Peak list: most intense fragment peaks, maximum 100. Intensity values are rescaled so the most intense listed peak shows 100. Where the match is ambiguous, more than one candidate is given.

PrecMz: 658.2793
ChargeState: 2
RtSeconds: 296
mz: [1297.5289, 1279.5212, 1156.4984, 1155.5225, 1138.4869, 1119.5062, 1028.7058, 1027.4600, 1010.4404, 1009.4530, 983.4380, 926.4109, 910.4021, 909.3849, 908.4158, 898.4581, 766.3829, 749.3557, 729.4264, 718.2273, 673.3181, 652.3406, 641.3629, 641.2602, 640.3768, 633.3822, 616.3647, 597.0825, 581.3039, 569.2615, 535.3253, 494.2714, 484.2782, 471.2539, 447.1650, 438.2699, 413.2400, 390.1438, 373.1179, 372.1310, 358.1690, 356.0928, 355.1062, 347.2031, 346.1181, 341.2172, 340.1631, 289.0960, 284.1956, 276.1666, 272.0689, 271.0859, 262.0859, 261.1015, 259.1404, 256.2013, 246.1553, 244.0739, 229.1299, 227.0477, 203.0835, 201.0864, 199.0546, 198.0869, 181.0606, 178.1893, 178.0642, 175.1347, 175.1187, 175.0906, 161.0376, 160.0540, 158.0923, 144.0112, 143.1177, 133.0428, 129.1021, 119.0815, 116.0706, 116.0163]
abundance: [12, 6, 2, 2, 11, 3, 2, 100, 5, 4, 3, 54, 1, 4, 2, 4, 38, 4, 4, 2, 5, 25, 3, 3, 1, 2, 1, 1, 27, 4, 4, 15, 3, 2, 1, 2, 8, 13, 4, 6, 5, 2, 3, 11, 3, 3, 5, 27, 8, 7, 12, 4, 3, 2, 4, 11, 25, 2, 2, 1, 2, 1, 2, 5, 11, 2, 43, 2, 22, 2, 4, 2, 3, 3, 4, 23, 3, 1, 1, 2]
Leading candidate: C(+57.02)QTC(+57.02)NASFATR
Assignment confidence: almost certain
Competing matches: none in contention
PTMs: carbamidomethylation on C1 and carbamidomethylation on C4
Chemical formula: C51H82N18O19S2
Calculated mass: 1314.5445 Da
Error: -0.3 ppm
Bonds covered: 10 of 10
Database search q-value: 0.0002
Precursor neutral mass: 1314.544 Da
Residues the ladder does not order: none
Annotation: 1027.4600 is y9+ | 926.4109 is y8+ | 766.3829 is y7+ | 581.3039 is y5+ | 289.0960 is b2+ | 652.3406 is y6+ | 133.0428 is a1+ | 175.1187 is y1+ | 494.2714 is y4+ | 390.1438 is b3+ | 272.0689 is b2-NH3+ | 1138.4869 is y10-NH3+ | 347.2031 is y3+ | 276.1666 is y2+ | 372.1310 is b3-H2O+ | 1010.4404 is y9-NH3+ | 569.2615 is y10-H2O++ | 373.1179 is b3-NH3+ | 1009.4530 is y9-H2O+ | 749.3557 is y7-NH3+ | 271.0859 is b2-H2O+ | 909.3849 is y8-NH3+ | 259.1404 is y2-NH3+ | 262.0859 is int(TC(+57.02)) | 346.1181 is int(C(+57.02)NA) | 158.0923 is y1-NH3+ | 261.1015 is a2+ | 718.2273 is b6-NH3+ | 1155.5225 is y10+ | 244.0739 is int(TC(+57.02)-H2O) | 447.1650 is int(TC(+57.02)NA)

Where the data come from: The enzyme used for digestion was trypsin. Data acquired on Orbitrap Fusion Lumos.